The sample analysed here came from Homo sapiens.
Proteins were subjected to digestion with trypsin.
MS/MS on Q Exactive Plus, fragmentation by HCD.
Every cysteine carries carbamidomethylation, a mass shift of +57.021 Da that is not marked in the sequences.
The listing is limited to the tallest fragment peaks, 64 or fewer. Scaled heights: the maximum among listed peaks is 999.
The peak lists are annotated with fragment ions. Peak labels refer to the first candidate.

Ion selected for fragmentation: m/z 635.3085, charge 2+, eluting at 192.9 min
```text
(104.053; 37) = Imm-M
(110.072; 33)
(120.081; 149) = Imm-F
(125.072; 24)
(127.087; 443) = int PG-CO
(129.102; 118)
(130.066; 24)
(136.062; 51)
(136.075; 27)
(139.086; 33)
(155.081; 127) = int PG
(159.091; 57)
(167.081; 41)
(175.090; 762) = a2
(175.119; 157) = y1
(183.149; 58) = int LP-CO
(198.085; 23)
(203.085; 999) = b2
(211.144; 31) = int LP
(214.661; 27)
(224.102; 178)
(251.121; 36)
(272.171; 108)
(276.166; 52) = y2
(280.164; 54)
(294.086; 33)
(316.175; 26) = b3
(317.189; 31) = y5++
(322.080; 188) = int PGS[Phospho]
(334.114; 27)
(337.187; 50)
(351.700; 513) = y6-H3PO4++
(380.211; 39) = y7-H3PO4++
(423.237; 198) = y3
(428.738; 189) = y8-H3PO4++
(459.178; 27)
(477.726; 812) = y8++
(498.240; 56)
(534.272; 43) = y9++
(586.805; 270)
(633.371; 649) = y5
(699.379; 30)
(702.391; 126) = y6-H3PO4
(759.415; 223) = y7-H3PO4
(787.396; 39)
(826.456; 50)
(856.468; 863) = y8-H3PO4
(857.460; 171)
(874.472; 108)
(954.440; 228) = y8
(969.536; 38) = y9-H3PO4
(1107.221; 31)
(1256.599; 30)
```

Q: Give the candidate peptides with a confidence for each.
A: AMLPGS[Phospho]PLFTR (prob. 99%)